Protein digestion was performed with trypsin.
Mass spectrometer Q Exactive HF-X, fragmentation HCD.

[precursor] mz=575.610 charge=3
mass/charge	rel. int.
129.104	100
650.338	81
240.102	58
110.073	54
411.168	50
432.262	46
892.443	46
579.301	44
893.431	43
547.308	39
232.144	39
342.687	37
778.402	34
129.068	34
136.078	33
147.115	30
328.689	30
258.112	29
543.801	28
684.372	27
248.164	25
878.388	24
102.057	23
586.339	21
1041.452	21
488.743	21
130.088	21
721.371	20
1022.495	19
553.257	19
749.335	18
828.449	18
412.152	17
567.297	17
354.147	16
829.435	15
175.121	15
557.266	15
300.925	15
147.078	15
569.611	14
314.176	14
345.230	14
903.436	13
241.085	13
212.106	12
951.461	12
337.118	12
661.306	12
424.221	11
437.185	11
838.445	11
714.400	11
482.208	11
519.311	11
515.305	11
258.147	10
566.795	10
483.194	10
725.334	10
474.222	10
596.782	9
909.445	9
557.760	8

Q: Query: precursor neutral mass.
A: Taking the proton mass 1.00728 off the m/z and then multiplying by 3 gives 1723.808 Da.

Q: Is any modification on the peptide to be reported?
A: No, nothing to report.

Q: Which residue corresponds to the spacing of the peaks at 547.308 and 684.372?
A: The gap amounts to 137.064; the matching residue is histidine (H) at residue mass 137.059.

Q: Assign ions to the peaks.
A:
102.057,E immonium
110.073,H immonium
129.104,y1-H2O
130.088,y1-NH3
136.078,Y immonium
147.115,y1
258.147,y2-H2O
342.687,b5++
424.221,b6++
488.743,b7++
519.311,a4
547.308,b4
569.611,parent-H2O+++
596.782,b9++
661.306,b10++
684.372,b5
725.334,b11++
878.388,y7
1041.452,y8

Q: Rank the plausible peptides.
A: RINYHYEESEQEK (confident)

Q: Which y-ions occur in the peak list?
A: y1, y7 and y8.

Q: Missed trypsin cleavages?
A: Missed sites: 1, after R1.